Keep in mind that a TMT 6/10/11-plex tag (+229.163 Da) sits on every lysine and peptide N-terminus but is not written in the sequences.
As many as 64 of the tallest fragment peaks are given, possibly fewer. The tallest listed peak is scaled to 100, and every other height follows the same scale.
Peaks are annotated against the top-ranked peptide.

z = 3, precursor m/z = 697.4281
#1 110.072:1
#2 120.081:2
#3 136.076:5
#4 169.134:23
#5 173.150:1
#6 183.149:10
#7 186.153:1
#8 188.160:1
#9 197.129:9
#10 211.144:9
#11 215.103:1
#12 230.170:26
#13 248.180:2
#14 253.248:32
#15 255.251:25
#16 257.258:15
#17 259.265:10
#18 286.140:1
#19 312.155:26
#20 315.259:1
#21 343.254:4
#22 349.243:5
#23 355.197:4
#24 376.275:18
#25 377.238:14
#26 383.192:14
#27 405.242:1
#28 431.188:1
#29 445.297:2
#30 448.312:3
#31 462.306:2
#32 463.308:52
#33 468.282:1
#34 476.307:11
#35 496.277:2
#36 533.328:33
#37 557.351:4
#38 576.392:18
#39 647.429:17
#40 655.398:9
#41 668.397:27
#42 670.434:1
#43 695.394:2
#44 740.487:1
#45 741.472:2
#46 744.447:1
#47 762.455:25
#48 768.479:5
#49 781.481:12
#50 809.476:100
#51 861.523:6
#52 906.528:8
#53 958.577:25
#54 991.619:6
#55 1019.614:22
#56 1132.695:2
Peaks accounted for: 120.08 (F immonium), 136.08 (Y immonium), 169.13 (int PV-CO), 183.15 (int LP-CO), 197.13 (int PV), 211.14 (int LP), 215.10 (int VD), 230.17 (intact tag), 286.14 (int VDA), 312.16 (int PVD), 349.24 (a1), 376.28 (y1), 377.24 (b1), 383.19 (int PVDA), 445.30 (y2-H2O), 448.31 (a2), 463.31 (y2), 476.31 (b2), 496.28 (int PVDAI), 533.33 (b3), 576.39 (y3), 647.43 (y4), 744.45 (y5-H2O), 762.46 (y5), 781.48 (a5), 809.48 (b5), 861.52 (y6), 906.53 (b6), 958.58 (y7), 991.62 (a7), 1019.61 (b7), 1132.70 (b8)
Suggested sequence: FVGYLPLIPVDAISK
Confidence in the match: firm, 99%
Could also be: n/a
Modifications: only the fixed ones | Chemical formula: C96[13C]8H166N18[15N]2O24 | Monoisotopic mass: 2089.2593 Da | Mass error: +1.5 ppm | Explained intensity: 77% | Cleavages seen: 13 of 14 | Protein: REF/SRPP-like protein (KIW84_052887, A0A9D4WT07) | Residues: 194-208 | Organism: Pisum sativum | Neutral mass: 2089.262 Da

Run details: The biological source of the sample is Lathyrus oleraceus subsp. oleraceus. Recorded for this sample: material: seed protein isolate. The peptides result from digestion with trypsin. Spectrometer: Q Exactive.